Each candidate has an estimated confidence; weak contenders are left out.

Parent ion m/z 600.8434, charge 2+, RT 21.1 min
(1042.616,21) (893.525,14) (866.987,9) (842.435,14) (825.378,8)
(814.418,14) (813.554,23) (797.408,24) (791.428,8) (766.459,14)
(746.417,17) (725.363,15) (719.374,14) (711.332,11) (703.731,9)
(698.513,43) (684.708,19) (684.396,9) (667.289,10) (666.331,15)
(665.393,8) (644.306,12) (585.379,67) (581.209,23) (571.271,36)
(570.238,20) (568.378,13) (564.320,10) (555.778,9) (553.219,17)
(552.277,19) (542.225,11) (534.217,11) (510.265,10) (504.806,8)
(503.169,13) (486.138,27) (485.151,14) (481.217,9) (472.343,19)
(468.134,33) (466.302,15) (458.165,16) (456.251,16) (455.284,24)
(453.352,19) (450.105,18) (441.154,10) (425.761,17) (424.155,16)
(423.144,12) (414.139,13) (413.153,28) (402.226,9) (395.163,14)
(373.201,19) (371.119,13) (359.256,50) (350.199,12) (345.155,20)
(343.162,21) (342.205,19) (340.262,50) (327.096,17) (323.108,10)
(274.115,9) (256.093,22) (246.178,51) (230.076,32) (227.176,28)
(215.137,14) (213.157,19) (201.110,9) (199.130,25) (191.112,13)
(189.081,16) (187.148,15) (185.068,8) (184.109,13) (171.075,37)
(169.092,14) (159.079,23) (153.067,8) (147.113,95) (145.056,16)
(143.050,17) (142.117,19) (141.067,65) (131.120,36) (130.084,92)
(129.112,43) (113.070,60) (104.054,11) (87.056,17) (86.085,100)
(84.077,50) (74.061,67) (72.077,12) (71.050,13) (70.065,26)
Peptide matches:
1) GTDNDLLILVK [0.99]
Elemental formula: C53H93N13O18
Error: -3.3 ppm
Share of listed intensity explained: 37%
Bond coverage: 7 of 10
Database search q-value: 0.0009
From protein: Uncharacterized protein LOC113219411 (LOC113219411, A0A7M7MWU5)
Residues: 70-80
Ion assignments: imm T 74.06; imm N 87.06; y1-17 130.08; b2-18 141.07; y1 147.11; b2 159.08; y2 246.18; b3-18 256.09; int. LLI 340.26; int. DLL 342.21; int. NDL 343.16; y3 359.26; b4-17 371.12; y8-18(2+) 455.28; int. NDLL 456.25; y4 472.34; b5-18 485.15; b5-17 486.14; b5 503.17; y6 698.51; b7-18 711.33; y7 813.55; a8 814.42; b8-17 825.38; b8 842.44; y9 1042.62

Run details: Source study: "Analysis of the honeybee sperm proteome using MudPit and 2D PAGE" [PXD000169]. Sample species: Apis mellifera. Sample conditions: material: sperm; time: adult male, 2-3 weeks after emergence; method: MudPIT, strong cation exchange then C18, Agilent QTOF. The sample was digested using trypsin.